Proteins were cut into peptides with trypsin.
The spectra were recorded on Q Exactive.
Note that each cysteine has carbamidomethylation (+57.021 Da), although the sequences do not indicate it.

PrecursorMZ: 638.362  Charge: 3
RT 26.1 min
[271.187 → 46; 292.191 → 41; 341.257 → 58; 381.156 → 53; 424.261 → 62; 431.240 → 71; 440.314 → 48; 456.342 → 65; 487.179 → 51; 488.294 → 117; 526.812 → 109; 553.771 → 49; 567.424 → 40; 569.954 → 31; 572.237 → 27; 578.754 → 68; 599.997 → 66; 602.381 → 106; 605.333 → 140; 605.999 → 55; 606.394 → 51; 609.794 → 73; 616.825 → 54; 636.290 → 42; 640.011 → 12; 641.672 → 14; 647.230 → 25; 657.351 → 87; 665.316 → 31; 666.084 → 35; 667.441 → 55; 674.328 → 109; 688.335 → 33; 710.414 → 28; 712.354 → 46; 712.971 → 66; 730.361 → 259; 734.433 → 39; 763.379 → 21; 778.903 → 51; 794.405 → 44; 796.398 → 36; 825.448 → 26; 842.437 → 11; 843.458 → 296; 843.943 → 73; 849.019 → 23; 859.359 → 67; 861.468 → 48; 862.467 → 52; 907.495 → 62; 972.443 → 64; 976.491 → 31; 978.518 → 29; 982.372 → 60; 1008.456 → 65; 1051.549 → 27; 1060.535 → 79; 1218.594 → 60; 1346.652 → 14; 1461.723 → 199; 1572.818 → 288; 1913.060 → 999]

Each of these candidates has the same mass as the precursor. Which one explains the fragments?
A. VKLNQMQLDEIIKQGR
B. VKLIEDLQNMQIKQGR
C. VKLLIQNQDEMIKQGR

VKLLIQNQDEMIKQGR, option C. For the b and y ions, the match counts are 5 for A, 7 for B and 14 for C.

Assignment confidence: very strong
Fragment annotation: 341.257 b_3 | 431.240 y_7++ | 487.179 internal NQDE | 488.294 y_4 | 526.812 b_9++ | 567.424 b_5 | 609.794 y_10++ | 665.316 y_11-NH3++ | 730.361 y_12++ | 843.458 y_14++ | 861.468 y_7 | 862.467 y_7 isotope | 907.495 y_15++ | 976.491 y_8 | 1218.594 y_10 | 1346.652 y_11 | 1572.818 y_13 | 1913.060 prec